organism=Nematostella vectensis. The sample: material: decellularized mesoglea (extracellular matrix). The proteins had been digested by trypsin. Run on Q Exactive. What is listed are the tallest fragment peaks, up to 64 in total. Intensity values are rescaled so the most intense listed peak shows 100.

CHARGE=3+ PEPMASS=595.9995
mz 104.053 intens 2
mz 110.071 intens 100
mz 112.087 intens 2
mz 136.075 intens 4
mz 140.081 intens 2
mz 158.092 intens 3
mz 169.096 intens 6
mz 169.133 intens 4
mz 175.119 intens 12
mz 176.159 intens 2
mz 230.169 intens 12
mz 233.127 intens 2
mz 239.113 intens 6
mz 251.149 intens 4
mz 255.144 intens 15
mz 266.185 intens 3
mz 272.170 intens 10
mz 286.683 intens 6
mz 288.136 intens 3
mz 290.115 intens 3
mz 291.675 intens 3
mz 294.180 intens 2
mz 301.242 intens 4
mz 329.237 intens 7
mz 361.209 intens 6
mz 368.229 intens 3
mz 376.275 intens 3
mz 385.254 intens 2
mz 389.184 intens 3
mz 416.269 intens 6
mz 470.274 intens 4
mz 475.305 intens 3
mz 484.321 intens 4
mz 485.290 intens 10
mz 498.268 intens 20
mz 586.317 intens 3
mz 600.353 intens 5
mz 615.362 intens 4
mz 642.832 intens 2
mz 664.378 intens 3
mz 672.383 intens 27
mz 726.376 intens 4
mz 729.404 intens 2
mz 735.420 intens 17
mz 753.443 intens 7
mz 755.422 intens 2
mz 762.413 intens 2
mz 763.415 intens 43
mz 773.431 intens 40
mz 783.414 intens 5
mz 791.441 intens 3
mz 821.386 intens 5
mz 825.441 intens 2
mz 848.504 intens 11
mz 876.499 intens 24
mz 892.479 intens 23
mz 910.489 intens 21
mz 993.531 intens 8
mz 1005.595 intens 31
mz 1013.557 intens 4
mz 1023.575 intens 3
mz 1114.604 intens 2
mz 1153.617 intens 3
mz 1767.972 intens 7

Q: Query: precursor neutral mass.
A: The value is 1784.977 Da, the product of (m/z − 1.00728) and 3.

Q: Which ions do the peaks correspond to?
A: 175.119 y1, 272.170 y2, 385.254 y3, 484.321 y4, 615.362 y5, 672.383 y6, 773.431 y7, 910.489 y8, 1023.575 y9, 329.237 b1, 416.269 b2, 600.353 b4, 763.415 b5, 876.499 b6, 1013.557 b7, 1114.604 b8, 586.317 b9++, 158.092 y1-NH3, 255.144 y2-NH3, 368.229 y3-NH3, 755.422 y7-H2O, 892.479 y8-H2O, 485.290 b3-H2O, 1153.617 b9-H2O, 642.832 b10-H2O++, 301.242 a1, 475.305 a3, 735.420 a5, 848.504 a6, 239.113 HT internal, 251.149 LH internal, 288.136 GMV internal, 290.115 TGM internal, 389.184 TGMV internal, 104.053 imm(M), 110.071 imm(H), 112.087 imm(R-NH3), 136.075 imm(Y), 230.169 cleaved tag

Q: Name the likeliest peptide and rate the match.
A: (+229.16)-VSSPYLHTGMVLPR
Est. probability: 0.99

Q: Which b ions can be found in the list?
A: b1, b2, b4, b5, b6, b7, b8 and b9.

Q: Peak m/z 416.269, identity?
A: The ion b2 accounts for m/z 416.269: the first 2 residues (VS), charge 1+.

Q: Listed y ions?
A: y1, y2, y3, y4, y5, y6, y7, y8 and y9.

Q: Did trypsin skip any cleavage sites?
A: Zero.